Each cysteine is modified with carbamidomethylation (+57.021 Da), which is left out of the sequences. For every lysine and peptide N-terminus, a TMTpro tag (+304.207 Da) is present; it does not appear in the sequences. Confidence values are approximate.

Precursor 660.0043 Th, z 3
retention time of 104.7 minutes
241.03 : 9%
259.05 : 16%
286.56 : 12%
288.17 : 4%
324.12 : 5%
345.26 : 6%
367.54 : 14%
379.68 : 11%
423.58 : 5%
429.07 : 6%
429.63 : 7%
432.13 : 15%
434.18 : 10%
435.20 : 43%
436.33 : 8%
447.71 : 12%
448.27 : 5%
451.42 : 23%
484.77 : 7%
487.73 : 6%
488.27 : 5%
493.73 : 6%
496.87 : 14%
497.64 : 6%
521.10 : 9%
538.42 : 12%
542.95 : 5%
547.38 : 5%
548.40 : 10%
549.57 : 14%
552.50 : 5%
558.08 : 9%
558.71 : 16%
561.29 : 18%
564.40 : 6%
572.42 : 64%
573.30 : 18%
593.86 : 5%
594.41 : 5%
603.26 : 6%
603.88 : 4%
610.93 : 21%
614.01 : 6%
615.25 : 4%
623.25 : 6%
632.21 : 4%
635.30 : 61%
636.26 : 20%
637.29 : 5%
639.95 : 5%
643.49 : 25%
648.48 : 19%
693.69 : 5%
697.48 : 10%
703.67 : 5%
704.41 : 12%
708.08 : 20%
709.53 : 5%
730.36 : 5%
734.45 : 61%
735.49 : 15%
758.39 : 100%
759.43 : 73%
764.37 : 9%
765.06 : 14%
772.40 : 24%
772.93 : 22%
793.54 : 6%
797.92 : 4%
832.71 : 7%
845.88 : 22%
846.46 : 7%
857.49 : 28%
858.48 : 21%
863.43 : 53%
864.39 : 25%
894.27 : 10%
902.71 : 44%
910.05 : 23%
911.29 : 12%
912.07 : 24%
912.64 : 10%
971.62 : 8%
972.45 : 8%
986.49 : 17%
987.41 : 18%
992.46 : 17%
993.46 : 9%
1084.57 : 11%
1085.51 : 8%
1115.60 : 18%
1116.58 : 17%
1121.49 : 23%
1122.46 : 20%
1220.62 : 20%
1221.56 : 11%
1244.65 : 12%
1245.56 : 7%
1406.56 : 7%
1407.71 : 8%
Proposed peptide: ESNVEEEVWHFLR
Match confidence: almost certain
Other contenders: none close
Elemental formula: C83[13C]7H133N21[15N]2O27
Calculated monoisotopic mass: 1976.9917 Da
Error: -0.3 ppm
Backbone bonds with an ion: 11 of 12
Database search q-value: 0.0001
From protein: Inorganic pyrophosphatase 2, mitochondrial (Ppa2, Q91VM9)
Position in protein: 317-329
Taxon: Mus musculus
Neutral mass: 1976.991 Da
Peaks accounted for:
y6³⁺ or y4²⁺ 286.56
y2 288.17
y5²⁺ 379.68
b1 434.18
y3 435.20
y3 isotope 436.33
y7-H2O²⁺ 484.77
b6-H2O²⁺ 487.73
y7²⁺ 493.73
b6²⁺ 496.87
b7²⁺ 561.29
y4 572.42
y4 isotope 573.30
b8²⁺ 610.93
b3 635.30
b3 isotope 636.26
b4 734.45
b4 isotope 735.49
y5 758.39
b10²⁺ 772.40
b11²⁺ 845.88
y6 857.49
b5 863.43
b5 isotope 864.39
b12²⁺ 902.71
y7 986.49
b6 992.46
b6 isotope 993.46
y8 1115.60
b7 1121.49
b7 isotope 1122.46
b8 1220.62
b8 isotope 1221.56
y9 1244.65
y9 isotope 1245.56
b9 1406.56
b9 isotope 1407.71

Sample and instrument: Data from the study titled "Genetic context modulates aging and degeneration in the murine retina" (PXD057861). Sample origin: Mus musculus. Sample details: material: retina; mixed conditions: nine mouse strains at 4, 12 and 18 months, both sexes, plus pooled carrier channel. Digestion: trypsin. Fragmentation by CID; spectra measured on Orbitrap Eclipse. Fragments were measured at unit resolution, so match them within 0.5 m/z.